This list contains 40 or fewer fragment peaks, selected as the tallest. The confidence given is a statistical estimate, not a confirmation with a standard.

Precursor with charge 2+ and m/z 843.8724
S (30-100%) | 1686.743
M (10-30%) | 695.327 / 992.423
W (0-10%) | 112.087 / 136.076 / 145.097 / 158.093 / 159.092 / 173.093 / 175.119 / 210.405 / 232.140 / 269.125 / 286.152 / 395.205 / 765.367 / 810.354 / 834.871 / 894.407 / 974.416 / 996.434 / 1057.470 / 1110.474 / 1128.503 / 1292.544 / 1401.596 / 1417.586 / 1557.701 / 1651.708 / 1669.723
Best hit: ERYQNWDWNYGR
Confidence in the match: 99%
Alternatives: -
Intensity explained: 87%
Organism: Bacillus subtilis
Precursor neutral mass: 1685.730 Da
Peak assignments:
- imm(R-NH3), 112.087
- imm(Y), 136.076
- y1-NH3, 158.093
- imm(W), 159.092
- y1, 175.119
- y2, 232.140
- b2-NH3, 269.125
- b2, 286.152
- y3, 395.205
- y5, 695.327
- y6, 810.354
- p-H2O++, 834.871
- b7-H2O, 974.416
- b7, 992.423
- y7, 996.434
- y8, 1110.474
- b9, 1292.544
- y10, 1401.596
- y11, 1557.701
- p, 1686.743

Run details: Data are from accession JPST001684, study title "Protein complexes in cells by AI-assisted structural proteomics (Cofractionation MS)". The sample originates from Bacillus subtilis subsp. subtilis str. 168. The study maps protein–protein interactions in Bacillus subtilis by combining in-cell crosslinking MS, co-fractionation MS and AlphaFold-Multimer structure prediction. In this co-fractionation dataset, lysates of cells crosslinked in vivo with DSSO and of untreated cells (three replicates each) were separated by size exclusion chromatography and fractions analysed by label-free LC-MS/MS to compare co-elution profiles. Sample conditions: strain: 168. Digestion was done with trypsin. Data acquired on Q Exactive.